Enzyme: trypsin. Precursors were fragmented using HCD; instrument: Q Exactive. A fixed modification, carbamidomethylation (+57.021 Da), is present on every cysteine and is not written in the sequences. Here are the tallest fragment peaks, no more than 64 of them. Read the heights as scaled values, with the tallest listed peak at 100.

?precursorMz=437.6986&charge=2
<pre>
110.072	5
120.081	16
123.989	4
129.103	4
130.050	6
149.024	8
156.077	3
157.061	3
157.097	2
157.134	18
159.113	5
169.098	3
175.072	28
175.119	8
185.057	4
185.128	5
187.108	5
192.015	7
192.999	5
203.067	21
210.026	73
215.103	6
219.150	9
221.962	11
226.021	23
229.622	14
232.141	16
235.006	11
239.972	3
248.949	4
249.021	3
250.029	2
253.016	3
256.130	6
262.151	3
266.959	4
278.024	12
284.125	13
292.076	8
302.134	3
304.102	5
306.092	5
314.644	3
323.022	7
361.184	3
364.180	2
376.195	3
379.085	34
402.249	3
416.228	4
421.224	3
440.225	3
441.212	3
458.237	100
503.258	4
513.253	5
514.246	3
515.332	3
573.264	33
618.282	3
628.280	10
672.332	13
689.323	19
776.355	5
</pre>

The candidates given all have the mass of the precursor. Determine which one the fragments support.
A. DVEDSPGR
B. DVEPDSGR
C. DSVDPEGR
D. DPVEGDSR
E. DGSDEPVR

C fits best. For the b and y ions, the match counts are 4 for A, 3 for B, 9 for C, 2 for D and 1 for E.

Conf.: 99%
Identified fragments: 175.119 = y1 | 232.141 = y2 | 361.184 = y3 | 458.237 = y4 | 229.622 = y4^2+ | 573.264 = y5 | 672.332 = y6 | 203.067 = b2 | 302.134 = b3 | 440.225 = y4-18 | 441.212 = y4-17 | 185.057 = b2-18 | 284.125 = b3-18 | 175.072 = a2